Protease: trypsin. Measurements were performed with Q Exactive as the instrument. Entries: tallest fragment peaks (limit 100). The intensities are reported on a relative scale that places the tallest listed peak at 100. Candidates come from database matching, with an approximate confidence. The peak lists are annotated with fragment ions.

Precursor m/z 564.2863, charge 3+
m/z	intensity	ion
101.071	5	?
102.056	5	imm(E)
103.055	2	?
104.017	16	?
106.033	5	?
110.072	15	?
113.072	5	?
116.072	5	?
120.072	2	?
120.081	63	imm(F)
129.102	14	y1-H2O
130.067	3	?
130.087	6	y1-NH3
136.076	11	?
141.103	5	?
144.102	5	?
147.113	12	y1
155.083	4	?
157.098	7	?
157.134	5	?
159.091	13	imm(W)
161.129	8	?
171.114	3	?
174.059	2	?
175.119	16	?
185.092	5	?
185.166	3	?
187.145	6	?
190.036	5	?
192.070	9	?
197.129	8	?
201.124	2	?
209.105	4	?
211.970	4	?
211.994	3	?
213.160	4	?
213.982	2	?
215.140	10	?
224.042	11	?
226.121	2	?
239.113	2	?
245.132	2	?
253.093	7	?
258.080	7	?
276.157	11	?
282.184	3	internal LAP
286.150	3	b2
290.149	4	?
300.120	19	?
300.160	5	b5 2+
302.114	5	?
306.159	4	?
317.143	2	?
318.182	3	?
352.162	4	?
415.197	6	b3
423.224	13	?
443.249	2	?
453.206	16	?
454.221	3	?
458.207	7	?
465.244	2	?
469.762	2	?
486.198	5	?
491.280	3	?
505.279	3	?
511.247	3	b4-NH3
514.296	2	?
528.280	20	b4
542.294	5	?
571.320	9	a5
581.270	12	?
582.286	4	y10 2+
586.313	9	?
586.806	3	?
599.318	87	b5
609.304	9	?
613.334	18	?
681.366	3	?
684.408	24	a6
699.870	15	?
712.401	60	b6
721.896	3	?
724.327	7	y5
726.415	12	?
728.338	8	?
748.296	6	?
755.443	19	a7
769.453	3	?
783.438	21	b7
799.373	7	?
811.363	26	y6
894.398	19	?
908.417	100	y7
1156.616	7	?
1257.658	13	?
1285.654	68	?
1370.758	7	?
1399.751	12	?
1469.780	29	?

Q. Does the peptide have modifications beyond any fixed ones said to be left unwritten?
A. No, none.

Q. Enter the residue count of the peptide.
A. A total of 14 residues.

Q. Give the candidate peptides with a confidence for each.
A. REEIALAPSEWFDK, probability 99%

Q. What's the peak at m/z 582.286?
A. The peak at m/z 582.286 comes from y10 2+, that is, the last 10 residues (ALAPSEWFDK), charge 2+.

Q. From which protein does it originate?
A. Sucrose-6-phosphate hydrolase (sacA, A0A8I2BAN7), residues 85 to 98.

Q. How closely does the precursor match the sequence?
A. The calculated m/z is 564.2860, so the error is +0.5 ppm.

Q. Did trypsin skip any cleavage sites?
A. 1 missed, following R1.